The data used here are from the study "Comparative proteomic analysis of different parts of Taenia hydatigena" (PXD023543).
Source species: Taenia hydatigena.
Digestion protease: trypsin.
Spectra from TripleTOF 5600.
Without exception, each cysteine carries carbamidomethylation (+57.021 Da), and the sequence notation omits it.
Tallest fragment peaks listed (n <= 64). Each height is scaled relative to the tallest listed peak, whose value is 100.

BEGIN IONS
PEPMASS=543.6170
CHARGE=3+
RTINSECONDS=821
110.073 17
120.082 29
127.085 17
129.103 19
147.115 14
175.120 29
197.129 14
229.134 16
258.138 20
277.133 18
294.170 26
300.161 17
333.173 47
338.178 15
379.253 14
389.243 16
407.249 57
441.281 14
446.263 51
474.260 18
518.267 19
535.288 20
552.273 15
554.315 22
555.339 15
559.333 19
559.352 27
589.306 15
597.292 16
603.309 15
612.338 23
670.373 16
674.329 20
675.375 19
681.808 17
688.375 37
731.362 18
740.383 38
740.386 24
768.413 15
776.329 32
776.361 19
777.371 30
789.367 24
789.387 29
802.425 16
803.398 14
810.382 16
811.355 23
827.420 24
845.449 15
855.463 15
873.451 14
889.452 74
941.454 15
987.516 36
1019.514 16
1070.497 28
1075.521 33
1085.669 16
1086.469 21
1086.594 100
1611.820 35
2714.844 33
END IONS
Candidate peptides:
1. RHIFGESNELIGEK [99%]
Calculated mass: 1627.8318 Da
Matched intensity: 41%
Backbone bonds with an ion: 10 of 13
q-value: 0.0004
From protein: Triosephosphate isomerase (TASK_LOCUS8901, A0A0R3WDP8)
Location: 80-93
Precursor neutral mass: 1627.829 Da
Order not shown by the fragments: R1-H2, G5-E6, G12-E13
Ion assignments:
* 147.115 = y1
* 333.173 = y3
* 446.263 = y4
* 559.352 = y5
* 688.375 = y6
* 802.425 = y7
* 889.452 = y8
* 1075.521 = y10
* 294.170 = b2
* 407.249 = b3
* 554.315 = b4
* 740.383 = b6
* 827.420 = b7
* 941.454 = b8
* 1070.497 = b9
* 129.103 = y1-H2O
* 670.373 = y6-H2O
* 389.243 = b3-H2O
* 810.382 = b7-NH3
* 379.253 = a3
* 110.073 = immonium H
* 120.082 = immonium F